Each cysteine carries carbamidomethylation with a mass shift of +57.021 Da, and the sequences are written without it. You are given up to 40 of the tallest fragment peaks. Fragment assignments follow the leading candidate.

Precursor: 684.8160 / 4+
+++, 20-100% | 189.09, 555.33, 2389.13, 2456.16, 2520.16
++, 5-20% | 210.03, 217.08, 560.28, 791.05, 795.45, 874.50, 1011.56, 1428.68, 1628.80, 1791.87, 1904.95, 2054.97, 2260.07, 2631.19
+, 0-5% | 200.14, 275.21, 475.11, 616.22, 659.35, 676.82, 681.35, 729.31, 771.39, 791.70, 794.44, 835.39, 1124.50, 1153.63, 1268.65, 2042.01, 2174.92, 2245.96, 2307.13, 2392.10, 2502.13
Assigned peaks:
mz,ion
2520.16,y22
2389.13,y21
189.09,a2
2456.16,y22-CH4SO
217.08,b2
1791.87,y16
2260.07,y20
1428.68,y13
1011.56,y9
1904.95,y17
1628.80,y15
2631.19,y23-H2O
874.50,y8
2042.01,y18
2502.13,y22-H2O
1153.63,y11
275.21,y2
681.35,y18+++
1268.65,y12
200.14,AK internal
771.39,y14++
First choice: SEMEM[Oxidation]AHLYSLCDAAHAQTEVAKK
Probability correct: 60%
Other possibilities: SEM[Oxidation]EMAHLYSLCDAAHAQTEVAKK, probability 40%
Observed mass: 2735.235 Da

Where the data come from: Proteins were cut into peptides with trypsin. For these measurements the instrument was Q Exactive Plus.